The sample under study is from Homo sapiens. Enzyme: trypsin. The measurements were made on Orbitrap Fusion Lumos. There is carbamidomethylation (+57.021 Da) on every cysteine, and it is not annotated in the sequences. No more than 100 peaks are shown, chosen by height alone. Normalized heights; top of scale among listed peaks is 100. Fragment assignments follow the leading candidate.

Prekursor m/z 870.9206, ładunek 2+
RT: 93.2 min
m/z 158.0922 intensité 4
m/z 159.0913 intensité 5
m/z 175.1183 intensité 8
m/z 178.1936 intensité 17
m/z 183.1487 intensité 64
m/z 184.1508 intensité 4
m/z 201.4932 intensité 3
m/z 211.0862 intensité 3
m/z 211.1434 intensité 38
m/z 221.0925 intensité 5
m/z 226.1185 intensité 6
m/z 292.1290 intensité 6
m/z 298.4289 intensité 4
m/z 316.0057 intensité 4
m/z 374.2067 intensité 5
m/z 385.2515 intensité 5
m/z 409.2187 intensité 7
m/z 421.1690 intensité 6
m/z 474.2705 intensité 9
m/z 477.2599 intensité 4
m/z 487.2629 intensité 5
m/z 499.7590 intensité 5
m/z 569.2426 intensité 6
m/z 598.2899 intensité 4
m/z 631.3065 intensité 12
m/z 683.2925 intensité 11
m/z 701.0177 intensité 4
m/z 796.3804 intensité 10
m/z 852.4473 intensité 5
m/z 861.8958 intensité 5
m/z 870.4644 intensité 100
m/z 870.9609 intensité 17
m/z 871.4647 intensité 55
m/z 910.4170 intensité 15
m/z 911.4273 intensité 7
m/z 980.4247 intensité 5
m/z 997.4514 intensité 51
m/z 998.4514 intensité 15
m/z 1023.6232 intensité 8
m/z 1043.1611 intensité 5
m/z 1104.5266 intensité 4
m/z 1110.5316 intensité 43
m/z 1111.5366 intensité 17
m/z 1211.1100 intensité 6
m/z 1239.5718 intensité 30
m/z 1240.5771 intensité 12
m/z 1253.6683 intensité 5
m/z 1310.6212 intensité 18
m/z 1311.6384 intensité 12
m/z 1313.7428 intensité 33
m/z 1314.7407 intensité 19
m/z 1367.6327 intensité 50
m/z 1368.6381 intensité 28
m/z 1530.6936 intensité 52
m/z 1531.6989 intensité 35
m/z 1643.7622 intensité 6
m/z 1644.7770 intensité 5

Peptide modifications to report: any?
Modifications to report: none.

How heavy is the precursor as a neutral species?
1739.827 Da, i.e. (m/z − 1.00728) × 2.

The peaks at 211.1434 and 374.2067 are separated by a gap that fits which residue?
The residue matching the gap of 163.0633 is tyrosine (Y), residue mass 163.0633.

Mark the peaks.
183.15 a2, 1530.69 y13, 997.45 y8, 1367.63 y12, 1110.53 y9, 211.14 b2, 1531.70 y13 isotope, 1239.57 y10, 1368.64 y12 isotope, 1310.62 y11, 1111.54 y9 isotope, 910.42 y7, 998.45 y8 isotope, 1240.58 y10 isotope, 631.31 b6, 683.29 y5, 796.38 y6, 175.12 y1, 911.43 y7 isotope, 409.22 y3, 292.13 internal YGA, 569.24 y4, 421.17 internal YGAE, 221.09 internal YG, 980.42 y8-17, 374.21 b3, 158.09 y1-17, 184.15 a2 isotope

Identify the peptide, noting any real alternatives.
PLYGAELSNLNCFSR [99%]

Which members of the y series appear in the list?
y1, y3, y4, y5, y6, y7, y8, y9, y10, y11, y12 and y13.

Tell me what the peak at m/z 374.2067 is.
m/z 374.2067 = b3; the first 3 residues (PLY), charge 1+.